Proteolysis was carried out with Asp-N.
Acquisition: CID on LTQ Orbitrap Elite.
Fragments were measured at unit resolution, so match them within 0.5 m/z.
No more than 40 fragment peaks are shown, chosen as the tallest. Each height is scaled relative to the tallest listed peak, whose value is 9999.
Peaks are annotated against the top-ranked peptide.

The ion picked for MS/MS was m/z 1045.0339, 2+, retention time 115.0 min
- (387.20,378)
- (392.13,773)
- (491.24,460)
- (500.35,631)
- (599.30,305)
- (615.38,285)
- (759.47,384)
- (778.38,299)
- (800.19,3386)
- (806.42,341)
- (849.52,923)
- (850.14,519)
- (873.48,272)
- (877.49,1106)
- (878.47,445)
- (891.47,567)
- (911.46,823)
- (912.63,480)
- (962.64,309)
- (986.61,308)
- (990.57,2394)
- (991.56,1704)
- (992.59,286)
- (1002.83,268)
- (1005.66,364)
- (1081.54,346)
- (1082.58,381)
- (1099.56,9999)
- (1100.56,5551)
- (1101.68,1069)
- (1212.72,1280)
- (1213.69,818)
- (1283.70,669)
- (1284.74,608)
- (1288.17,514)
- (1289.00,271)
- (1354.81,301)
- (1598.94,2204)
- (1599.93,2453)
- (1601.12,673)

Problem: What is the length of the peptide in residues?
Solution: It contains 19 residues.

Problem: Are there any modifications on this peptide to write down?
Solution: No, nothing to report.

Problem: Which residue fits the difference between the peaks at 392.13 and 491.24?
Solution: Subtraction gives 99.11, which matches the residue mass of valine (V) (99.07).

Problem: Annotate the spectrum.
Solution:
m/z 759.47: y7
m/z 873.48: y8 +N
m/z 1099.56: y10 +PE
m/z 1212.72: y11 +I
m/z 1283.70: y12 +A
m/z 1354.81: y13 +A
m/z 1598.94: y15 +PF
m/z 800.19: y15 2+
m/z 392.13: b3 +DYI
m/z 491.24: b4 +V
m/z 806.42: b7 +PFA
m/z 877.49: b8 +A
m/z 990.57: b9 +I
m/z 1081.54: y10-H2O
m/z 1082.58: y10-NH3
m/z 778.38: a7
m/z 962.64: a9
m/z 849.52: a8 or y16 2+
m/z 878.47: b8 isotope
m/z 991.56: b9 isotope
m/z 1100.56: y10 isotope
m/z 1213.69: y11 isotope
m/z 1284.74: y12 isotope
m/z 1599.93: y15 isotope

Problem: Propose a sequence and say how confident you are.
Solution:
1. DYIVPFAAIPENGREIDGI: secure